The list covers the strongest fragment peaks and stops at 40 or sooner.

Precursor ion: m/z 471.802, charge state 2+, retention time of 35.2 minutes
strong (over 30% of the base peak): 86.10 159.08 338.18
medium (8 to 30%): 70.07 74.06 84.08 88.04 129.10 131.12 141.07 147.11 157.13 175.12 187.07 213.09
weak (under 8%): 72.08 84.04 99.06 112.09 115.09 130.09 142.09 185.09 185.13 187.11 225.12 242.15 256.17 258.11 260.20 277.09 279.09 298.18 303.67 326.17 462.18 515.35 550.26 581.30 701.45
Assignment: LQK(cm)AALLK, possible
What each peak is:
84.04 immonium Q-NH3
84.08 immonium K-NH3
86.10 immonium L/I
129.10 y1-H2O
130.09 y1-NH3
147.11 y1
225.12 b2-NH3
242.15 b2
256.17 int(AAL)
260.20 y2
515.35 y5
701.45 y6

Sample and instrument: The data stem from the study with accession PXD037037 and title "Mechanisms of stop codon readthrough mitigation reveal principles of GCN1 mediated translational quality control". The study covers Caenorhabditis elegans and Homo sapiens. Digestion: trypsin. The fragmentation method was HCD, and the measurements were made on Q Exactive HF.